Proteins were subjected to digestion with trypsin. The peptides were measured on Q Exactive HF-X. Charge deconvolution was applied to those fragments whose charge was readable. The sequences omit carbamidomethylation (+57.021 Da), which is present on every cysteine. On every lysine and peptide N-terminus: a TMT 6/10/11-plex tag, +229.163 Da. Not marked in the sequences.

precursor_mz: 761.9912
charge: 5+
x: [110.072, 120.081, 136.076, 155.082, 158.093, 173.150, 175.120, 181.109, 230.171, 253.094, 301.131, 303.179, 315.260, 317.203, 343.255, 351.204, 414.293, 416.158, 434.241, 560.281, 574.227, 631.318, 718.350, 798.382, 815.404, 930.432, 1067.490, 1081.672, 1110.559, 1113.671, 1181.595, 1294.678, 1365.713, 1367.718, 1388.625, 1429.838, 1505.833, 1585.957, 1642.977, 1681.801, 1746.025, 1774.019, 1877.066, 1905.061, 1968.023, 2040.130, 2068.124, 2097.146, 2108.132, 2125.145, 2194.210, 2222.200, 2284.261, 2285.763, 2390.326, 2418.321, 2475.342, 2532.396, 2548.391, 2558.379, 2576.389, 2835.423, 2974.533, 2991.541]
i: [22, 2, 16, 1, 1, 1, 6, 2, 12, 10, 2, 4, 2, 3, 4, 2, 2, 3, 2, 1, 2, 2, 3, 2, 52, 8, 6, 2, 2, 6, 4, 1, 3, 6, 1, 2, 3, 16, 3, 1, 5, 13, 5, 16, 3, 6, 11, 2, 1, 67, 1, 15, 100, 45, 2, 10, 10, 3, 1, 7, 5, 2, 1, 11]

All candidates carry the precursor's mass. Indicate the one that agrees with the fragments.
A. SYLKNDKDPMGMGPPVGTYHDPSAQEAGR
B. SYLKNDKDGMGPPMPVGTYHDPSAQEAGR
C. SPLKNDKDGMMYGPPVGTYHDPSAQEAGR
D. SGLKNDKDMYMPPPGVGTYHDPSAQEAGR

Choose C, SPLKNDKDGMMYGPPVGTYHDPSAQEAGR. A count of matched b and y ions gives 18 for A, 15 for B, 23 for C and 15 for D.

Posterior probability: 99%
Peaks accounted for:
imm. H: 110.072
imm. Y: 136.076
internal-GP: 155.082
y1-NH3: 158.093
y1: 175.120
cleaved tag: 230.171
internal-HD: 253.094
internal-YH: 301.131
y3: 303.179
b1: 317.203
internal-GPPV: 351.204
internal-YHD: 416.158
y5: 560.281
y6: 631.318
y7: 718.350
y8-NH3: 798.382
y8: 815.404
y9: 930.432
y10: 1067.490
b6: 1113.671
y13: 1388.625
b8: 1585.957
b9: 1642.977
y16: 1681.801
a10: 1746.025
b10: 1774.019
a11: 1877.066
b11: 1905.061
a12: 2040.130
b12: 2068.124
a13: 2097.146
b13-NH3: 2108.132
b13: 2125.145
a14: 2194.210
b14: 2222.200
a16: 2390.326
b16: 2418.321
b17: 2475.342
a18: 2548.391
b18-H2O: 2558.379
b18: 2576.389
b21-NH3: 2974.533
b21: 2991.541